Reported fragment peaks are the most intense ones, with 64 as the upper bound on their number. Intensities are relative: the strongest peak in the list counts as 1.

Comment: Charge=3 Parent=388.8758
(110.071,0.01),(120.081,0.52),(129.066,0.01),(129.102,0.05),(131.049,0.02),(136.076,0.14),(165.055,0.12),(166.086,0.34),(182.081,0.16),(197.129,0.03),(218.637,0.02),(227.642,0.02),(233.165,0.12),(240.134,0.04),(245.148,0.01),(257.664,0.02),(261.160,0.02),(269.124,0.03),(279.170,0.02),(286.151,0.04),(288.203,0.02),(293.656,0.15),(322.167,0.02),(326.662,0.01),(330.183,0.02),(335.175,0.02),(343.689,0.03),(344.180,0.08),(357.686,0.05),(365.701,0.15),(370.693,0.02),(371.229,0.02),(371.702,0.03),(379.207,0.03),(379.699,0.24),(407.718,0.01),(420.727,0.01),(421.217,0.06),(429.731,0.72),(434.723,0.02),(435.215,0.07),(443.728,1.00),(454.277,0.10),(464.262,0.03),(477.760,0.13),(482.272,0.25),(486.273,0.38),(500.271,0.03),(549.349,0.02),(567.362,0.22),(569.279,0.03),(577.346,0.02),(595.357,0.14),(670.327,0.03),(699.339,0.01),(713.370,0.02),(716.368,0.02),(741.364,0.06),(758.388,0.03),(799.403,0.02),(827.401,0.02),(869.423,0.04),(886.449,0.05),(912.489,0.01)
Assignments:
166.086 → y1 +F
279.170 → y2 +I
293.656 → b5(2+)
344.180 → b6(2+) +T
758.388 → b7 +A
379.699 → b7(2+)
886.449 → b8 +Q
443.728 → b8(2+)
500.271 → b9(2+) +I
261.160 → y2-H2O
569.279 → b5-NH3
670.327 → b6-NH3
335.175 → b6-H2O(2+)
741.364 → b7-NH3
370.693 → b7-H2O(2+)
869.423 → b8-NH3
434.723 → b8-H2O(2+)
435.215 → b8-NH3(2+)
120.081 → imm(F)
Suggested sequence: RSARDTAQIF
Assignment confidence: confident, 99%
Could also be: none
Mods: none; Molecular formula: C49H81N17O16; Calculated mass: 1163.6047 Da; Precursor error: +0.7 ppm; Share of listed intensity explained: 45%; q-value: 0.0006; Protein match: HLA class I histocompatibility antigen, alpha chain E (HLA-E, P13747); Residues: 86-95; Organism: Homo sapiens; Observed mass: 1163.606 Da

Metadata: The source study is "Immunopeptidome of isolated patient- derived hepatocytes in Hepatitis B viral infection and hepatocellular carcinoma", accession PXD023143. Source organism: Homo sapiens. Conditions of this sample: extract: HLA-I bound peptides (immunoprecipitation). The peptides were analyzed without enzymatic digestion. Run on Orbitrap Fusion Lumos, fragmented with HCD.